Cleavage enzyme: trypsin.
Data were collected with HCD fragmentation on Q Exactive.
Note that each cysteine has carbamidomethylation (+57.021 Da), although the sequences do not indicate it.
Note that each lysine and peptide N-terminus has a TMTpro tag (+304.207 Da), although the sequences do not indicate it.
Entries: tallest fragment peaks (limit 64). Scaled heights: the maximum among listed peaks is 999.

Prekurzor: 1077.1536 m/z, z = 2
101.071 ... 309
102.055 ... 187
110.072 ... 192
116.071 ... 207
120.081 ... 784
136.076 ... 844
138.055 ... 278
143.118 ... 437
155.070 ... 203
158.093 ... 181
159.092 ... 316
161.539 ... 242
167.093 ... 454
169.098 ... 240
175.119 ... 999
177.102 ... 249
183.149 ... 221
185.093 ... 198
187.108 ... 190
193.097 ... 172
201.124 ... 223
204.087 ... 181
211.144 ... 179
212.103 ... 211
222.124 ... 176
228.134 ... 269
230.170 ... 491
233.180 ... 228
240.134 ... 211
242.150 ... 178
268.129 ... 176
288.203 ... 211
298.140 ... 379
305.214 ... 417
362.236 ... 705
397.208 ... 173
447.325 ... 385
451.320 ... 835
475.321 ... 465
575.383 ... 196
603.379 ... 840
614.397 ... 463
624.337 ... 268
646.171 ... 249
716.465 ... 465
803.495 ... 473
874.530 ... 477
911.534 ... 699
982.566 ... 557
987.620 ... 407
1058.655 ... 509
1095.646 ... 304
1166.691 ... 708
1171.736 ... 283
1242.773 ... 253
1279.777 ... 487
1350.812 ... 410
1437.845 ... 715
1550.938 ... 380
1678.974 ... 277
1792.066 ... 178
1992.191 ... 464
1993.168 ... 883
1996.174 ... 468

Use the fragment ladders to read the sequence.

Taking the precursor at m/z 1077.1536 with its charge of 2+, we get a neutral mass of 2152.293 Da.

Stepping through the y ions from the C-terminus, beginning from water plus a proton (19.018):
y1 175.119: +156.101 = R
y2 288.203: +113.084 = L/I
y 614.397: +326.194 = an unresolved gap
y 911.534: +297.137 = an unresolved gap
y 982.566: +71.032 = A
y 1095.646: +113.080 = L/I
y 1166.691: +71.045 = A
y 1279.777: +113.086 = L/I
y 1350.812: +71.035 = A
y 1437.845: +87.033 = S
y 1550.938: +113.093 = L/I
y 1792.066: +241.128 = a gap, perhaps L/I + Q
Subtracting the last y ion from MH+: 361.23 = G with the terminal +304.21

b ions, from the N-terminus, starting at a proton (1.007):
b1 362.236: +361.229 = G with the terminal +304.21
b2 475.321: +113.085 = L/I
b3 603.379: +128.058 = Q
b4 716.465: +113.086 = L/I
b5 803.495: +87.030 = S
b6 874.530: +71.035 = A
b7 987.620: +113.090 = L/I
b8 1058.655: +71.035 = A
b9 1171.736: +113.081 = L/I
b10 1242.773: +71.037 = A

So far the sequence reads GLQLSALALA(297.137 Da)(326.194 Da)LR, with masses in place of the unread parts. Any L could be I.

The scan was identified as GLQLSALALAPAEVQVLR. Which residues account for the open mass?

The gap of 297.137 is PAE, calculated 297.132.
The gap of 326.194 is VQV, calculated 326.195.
Whole peptide: calculated 2152.290 Da, measured 2152.293.

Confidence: very strong, 99%
Assignments:
101.07	imm Q
102.06	imm E
158.09	y1-NH3
169.10	int. AP
175.12	y1
201.12	int. LS
228.13	int. VQ
240.13	int. APA
242.15	int. LQ
288.20	y2
298.14	int. PAE
305.21	cleaved tag
362.24	b1
397.21	int. PAEV
447.33	a2
475.32	b2
575.38	a3
603.38	b3
614.40	y5
624.34	int. PAEVQV
716.47	b4
803.50	b5
874.53	b6
911.53	y8
982.57	y9
987.62	b7
1058.66	b8
1095.65	y10
1166.69	y11
1171.74	b9
1242.77	b10
1279.78	y12
1350.81	y13
1437.85	y14
1550.94	y15
1678.97	y16
1792.07	y17